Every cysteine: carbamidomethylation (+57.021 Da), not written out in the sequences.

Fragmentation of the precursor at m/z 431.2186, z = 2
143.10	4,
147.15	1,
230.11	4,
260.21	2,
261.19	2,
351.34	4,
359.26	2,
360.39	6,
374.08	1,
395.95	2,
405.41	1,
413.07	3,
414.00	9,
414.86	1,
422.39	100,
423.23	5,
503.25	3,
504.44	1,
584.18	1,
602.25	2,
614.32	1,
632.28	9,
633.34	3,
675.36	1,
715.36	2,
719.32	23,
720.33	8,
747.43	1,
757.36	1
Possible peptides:
  AASENELK - 99%
Mass error: -1.5 ppm | Share of listed intensity explained: 85% | Bond coverage: 6 of 7 | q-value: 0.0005 | Observed mass: 860.423 Da | Stretches of unproven order: N5-E6
What each peak is:
422.39 → parent-18(2+)
719.32 → y6
632.28 → y5
720.33 → y6 isotope
360.39 → y6(2+)
351.34 → y6-18(2+)
230.11 → b3
143.10 → b2
503.25 → y4
633.34 → y5 isotope
395.95 → y7(2+)
260.21 → y2
715.36 → b7
602.25 → b6
504.44 → y4 isotope
147.15 → y1

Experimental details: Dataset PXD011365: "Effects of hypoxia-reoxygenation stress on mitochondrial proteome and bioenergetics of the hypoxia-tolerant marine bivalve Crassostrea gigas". Material from Magallana gigas was analysed. Sample conditions: material: gill mitochondria; extract: phosphoprotein-enriched mitochondrial proteins. The digesting enzyme was trypsin. Fragment m/z values are accurate only to about 0.5.